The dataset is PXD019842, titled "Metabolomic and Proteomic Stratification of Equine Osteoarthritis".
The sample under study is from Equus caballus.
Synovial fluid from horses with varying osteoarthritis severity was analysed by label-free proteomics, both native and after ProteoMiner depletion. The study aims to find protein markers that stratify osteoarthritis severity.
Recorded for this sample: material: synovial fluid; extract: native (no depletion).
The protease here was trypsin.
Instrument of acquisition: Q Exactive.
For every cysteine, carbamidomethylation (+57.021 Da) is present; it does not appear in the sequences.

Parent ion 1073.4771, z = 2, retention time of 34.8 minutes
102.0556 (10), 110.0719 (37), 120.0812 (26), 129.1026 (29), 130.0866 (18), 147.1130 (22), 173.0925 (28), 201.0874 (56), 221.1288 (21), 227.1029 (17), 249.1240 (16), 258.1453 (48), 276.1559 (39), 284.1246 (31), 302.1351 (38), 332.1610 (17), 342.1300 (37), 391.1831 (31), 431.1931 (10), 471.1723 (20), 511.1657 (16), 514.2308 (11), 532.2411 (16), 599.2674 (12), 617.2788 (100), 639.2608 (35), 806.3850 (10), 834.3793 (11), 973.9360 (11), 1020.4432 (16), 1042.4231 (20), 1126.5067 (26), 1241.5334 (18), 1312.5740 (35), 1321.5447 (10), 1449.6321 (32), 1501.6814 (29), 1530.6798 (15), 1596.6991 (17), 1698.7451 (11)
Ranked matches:
  AETFTFHADICTLPEDEK and a sodium ion in place of a proton (+21.982 Da), position not fixed by the fragments - 0.90
Protein's organism: Equus caballus; Neutral mass: 2144.940 Da
Identified fragments: 102.0556 = immonium E; 110.0719 = immonium H; 120.0812 = immonium F; 129.1026 = y1-18; 130.0866 = y1-17; 147.1130 = y1; 173.0925 = a2; 201.0874 = b2; 221.1288 = TF-28 internal; 227.1029 = PE internal; 249.1240 = TF internal; 258.1453 = y2-18; 276.1559 = y2; 284.1246 = b3-18; 302.1351 = b3; 342.1300 = PED internal; 391.1831 = y3; 431.1931 = b4-18; 471.1723 = PEDE internal; 532.2411 = b5-18; 599.2674 = y5-18; 617.2788 = y5; 806.3850 = a7; 834.3793 = b7; 1042.4231 = b9; 1241.5334 = y10; 1312.5740 = y11; 1449.6321 = y12; 1596.6991 = y13